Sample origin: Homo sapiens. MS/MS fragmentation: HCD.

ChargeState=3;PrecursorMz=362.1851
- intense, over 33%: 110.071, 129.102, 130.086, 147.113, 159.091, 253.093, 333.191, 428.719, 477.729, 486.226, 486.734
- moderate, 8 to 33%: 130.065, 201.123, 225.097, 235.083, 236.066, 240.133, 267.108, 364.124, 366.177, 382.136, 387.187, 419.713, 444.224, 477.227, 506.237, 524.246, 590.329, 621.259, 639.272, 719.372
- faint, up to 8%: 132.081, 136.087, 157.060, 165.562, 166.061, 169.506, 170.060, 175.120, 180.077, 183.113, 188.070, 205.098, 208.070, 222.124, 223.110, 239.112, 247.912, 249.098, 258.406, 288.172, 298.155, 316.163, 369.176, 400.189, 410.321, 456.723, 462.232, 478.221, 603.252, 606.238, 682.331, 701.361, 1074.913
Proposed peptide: LDHEKEWK (0.99)
Modifications: none
Elemental formula: C49H73N13O15
Theoretical neutral mass: 1083.5349 Da
Precursor error: -1.3 ppm
Bonds covered: 6 of 7
Taxon: Homo sapiens
Peak assignments:
ion	m/z
y1+	147.113
y2+	333.191
y3+	462.232
y4+	590.329
y5+	719.372
y6++	428.719
b3+	366.177
y1-H2O+	129.102
y1-NH3+	130.086
y2-NH3+	316.163
y3-H2O+	444.224
y3-NH3++	223.110
y5-H2O+	701.361
y6-H2O++	419.713
y7-H2O++	477.227
a2+	201.123
internal DH-CO	225.097
internal HE-CO	239.112
internal HE-H2O	249.098
internal DH	253.093
internal HE	267.108
internal DHE-H2O	364.124
internal EKE-H2O	369.176
internal DHE	382.136
internal EKE	387.187
internal HEKE	524.246
imm(H)	110.071
imm(W)	159.091